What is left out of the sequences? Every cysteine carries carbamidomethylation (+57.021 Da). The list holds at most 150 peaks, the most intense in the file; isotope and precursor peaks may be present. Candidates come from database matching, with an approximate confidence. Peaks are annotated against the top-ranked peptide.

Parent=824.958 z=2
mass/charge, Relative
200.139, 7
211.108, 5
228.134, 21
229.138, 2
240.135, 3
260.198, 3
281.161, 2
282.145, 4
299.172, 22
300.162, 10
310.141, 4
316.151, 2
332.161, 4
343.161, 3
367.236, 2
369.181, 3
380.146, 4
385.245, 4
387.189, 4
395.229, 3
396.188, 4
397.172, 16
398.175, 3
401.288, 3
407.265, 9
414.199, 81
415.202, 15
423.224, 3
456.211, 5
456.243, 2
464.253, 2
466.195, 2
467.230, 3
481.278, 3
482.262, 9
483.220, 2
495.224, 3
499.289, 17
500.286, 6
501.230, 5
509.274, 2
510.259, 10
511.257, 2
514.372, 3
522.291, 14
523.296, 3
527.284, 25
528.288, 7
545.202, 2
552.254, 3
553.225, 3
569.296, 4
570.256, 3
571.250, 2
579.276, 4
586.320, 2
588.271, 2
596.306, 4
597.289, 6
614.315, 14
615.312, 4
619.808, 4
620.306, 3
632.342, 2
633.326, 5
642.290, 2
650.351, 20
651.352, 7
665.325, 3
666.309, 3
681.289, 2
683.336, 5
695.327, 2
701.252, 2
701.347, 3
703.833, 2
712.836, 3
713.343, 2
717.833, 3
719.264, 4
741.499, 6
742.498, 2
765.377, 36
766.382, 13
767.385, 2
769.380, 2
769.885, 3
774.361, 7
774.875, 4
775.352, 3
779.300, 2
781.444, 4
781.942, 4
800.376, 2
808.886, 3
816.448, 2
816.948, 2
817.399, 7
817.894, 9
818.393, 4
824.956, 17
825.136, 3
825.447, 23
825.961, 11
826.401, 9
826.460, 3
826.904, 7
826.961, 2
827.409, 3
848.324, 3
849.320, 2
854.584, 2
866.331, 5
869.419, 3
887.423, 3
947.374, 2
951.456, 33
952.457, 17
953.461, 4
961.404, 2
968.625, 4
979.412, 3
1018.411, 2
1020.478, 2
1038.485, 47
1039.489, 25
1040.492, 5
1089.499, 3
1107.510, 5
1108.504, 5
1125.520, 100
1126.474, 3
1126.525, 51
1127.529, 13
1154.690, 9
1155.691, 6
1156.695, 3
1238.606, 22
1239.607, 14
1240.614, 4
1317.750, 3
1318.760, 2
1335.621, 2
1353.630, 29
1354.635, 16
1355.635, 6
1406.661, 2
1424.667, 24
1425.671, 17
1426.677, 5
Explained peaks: y3 +LLR 401.288 | y4 +I 514.372 | y6 +NL 741.499 | y7 +L 854.584 | y8 +N 968.625 | y10 +GE 1154.690 | y11 +Y 1317.750 | y13++ +PF 781.444 | b3 +SPF 332.161 | b4 +Y 495.224 | b6 +GE 681.289 | a4 467.230 | prec-NH3++ 816.448 | prec++ 824.956 | y6 isotope 742.498 | y13++ isotope 781.942 | prec-NH3++ isotope 816.948 | y10 isotope 1155.691 | y10 2nd isotope 1156.695 | y11 isotope 1318.760
Proposed peptide: SPFYGENLNLILLR (0.45) or SPFYGENLNLLLLR (0.45)

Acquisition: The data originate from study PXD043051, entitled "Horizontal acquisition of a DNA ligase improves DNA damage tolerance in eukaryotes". The sample derives from Adineta vaga. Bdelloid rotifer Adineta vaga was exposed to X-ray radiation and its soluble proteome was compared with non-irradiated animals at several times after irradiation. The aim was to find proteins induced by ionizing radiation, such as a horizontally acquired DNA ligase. The sample was digested using trypsin. Spectrometer: timsTOF Pro.